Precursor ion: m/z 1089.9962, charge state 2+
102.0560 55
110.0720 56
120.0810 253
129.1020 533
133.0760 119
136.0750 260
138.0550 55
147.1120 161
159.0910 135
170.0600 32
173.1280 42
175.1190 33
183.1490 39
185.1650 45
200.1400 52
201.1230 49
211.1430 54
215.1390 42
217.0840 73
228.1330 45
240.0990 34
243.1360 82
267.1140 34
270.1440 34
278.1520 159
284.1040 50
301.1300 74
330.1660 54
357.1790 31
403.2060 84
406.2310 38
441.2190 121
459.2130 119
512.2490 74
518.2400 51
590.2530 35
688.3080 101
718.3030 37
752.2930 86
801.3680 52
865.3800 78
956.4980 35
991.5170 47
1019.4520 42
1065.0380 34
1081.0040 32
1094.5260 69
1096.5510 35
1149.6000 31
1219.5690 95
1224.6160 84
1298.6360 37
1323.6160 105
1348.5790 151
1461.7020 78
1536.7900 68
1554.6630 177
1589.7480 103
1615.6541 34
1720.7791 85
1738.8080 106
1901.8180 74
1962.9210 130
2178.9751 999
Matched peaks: y(1) = 147.1120; y(2) = 278.1520; y(3) = 441.2190; y(4) = 512.2490; y(8) = 1019.4520; y(10) = 1219.5690; y(12) = 1461.7020; y(13) = 1589.7480; y(14) = 1720.7791; y(16) = 1962.9210; b(2) = 217.0840; b(3) = 330.1660; b(4) = 459.2130; b(5) = 590.2530; b(6) = 718.3030; b(13) = 1554.6630; b(15) = 1738.8080; b(16) = 1901.8180; y(1)-H2O = 129.1020; parent-H2O++ = 1081.0040; immonium E = 102.0560; immonium Y = 136.0750
Proposed sequence: TDLEMQIESLNEELAYMK, carrying a sodium ion in place of a proton (+21.982 Da) at an undetermined site, probable
Observed mass: 2177.978 Da

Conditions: Digestion protease: trypsin. Tandem mass spectra were obtained on Q Exactive.